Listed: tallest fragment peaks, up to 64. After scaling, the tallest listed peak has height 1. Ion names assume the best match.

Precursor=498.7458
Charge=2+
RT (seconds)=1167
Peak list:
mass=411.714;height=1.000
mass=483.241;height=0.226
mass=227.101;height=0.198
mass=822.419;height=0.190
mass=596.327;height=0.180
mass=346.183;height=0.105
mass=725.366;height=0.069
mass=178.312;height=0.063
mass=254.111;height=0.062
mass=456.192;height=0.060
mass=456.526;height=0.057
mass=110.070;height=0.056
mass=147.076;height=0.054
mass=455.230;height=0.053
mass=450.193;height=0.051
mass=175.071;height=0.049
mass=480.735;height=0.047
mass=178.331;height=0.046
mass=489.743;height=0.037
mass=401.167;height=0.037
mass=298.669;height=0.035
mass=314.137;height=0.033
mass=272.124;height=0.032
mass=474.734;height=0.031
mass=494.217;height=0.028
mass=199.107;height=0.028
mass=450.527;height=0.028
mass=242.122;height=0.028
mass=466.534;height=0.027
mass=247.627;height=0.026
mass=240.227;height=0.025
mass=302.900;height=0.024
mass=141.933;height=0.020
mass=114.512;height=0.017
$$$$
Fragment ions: 346.183 y3 | 483.241 y4 | 242.122 y4^2 | 596.327 y5 | 298.669 y5^2 | 725.366 y6 | 822.419 y7 | 411.714 y7^2 | 455.230 y8^2 | 175.071 b2 | 272.124 b3 | 401.167 b4 | 254.111 b3-18 | 147.076 a2 | 489.743 p-18^2 | 199.107 internal PE-28 | 227.101 internal PE | 314.137 internal SPE | 110.070 Imm-H
Rank 1: SSPEIHGNR
Probability: 99%
Mods: none
Monoisotopic mass: 995.4785 Da
Precursor mass error: -1.4 ppm
Share of listed intensity explained: 82%
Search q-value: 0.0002
Peptide ends: one end was not made by the enzyme
Residues the ladder does not order: G7-R9

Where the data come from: Species listed for the study: Yarrowia lipolytica and Rhodotorula toruloides. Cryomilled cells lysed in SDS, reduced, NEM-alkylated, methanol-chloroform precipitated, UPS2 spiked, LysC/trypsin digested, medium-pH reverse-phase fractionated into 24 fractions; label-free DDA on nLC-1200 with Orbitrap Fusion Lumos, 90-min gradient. Sample details: strain: IFO0880; material: cells; method: label-free data-dependent acquisition, Orbitrap Fusion Lumos. The peptides result from digestion with trypsin. Spectra were acquired by HCD fragmentation.